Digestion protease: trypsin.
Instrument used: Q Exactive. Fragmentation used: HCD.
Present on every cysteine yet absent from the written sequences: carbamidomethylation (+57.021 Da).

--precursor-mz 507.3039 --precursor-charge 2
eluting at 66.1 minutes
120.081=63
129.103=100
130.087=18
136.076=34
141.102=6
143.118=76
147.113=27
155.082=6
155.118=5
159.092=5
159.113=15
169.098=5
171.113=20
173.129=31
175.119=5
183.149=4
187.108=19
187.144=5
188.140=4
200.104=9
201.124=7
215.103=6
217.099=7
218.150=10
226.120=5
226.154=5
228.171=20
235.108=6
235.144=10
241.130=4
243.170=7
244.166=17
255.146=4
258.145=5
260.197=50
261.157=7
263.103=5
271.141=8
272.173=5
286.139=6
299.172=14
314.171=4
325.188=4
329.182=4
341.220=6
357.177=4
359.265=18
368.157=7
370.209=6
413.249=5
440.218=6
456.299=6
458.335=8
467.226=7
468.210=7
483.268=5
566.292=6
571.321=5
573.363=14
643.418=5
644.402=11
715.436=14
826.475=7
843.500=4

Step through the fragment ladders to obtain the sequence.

The precursor's neutral mass is 1012.593 Da, given m/z 507.3039 and charge 2+.

The y series is read from the C-terminus and starts from water plus a proton (19.018):
y2 260.197: +241.179 = possibly K + L/I (order not shown)
y3 359.265: +99.068 = V
y4 458.335: +99.070 = V
y5 573.363: +115.028 = possibly D
y6 644.402: +71.039 = A
y7 715.436: +71.034 = A
y8 843.500: +128.064 = Q
From the final y ion to the whole peptide (MH+): 170.10 = possibly A + V, or G + L/I (order not shown)

The b series is read from the N-terminus and starts from a proton (1.007):
b2 171.113: +170.106 = possibly A + V, or G + L/I (order not shown)
b3 299.172: +128.059 = Q
b4 370.209: +71.037 = A

The steps fix (170.106 Da)QAA(115.028 Da)VV(241.179 Da), where a mass stands for residues that they leave open.

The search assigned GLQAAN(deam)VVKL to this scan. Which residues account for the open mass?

GL weighs 170.106, for the gap of 170.106.
N(deam) weighs 115.027, for the gap of 115.028.
KL weighs 241.179, for the gap of 241.179.
The peptide's calculated mass is 1012.592 Da.

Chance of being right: 0.99
Identified fragments: a2 at 143.118, b2 at 171.113, y2-NH3 at 243.170, y2 at 260.197, QAA internal at 271.141, AN(deam)V internal at 286.139, b3 at 299.172, N(deam)VV internal at 314.171, AAN(deam)V internal at 357.177, y3 at 359.265, b4 at 370.209, y4 at 458.335, y5 at 573.363, y6 at 644.402, y7 at 715.436, y8-NH3 at 826.475, y8 at 843.500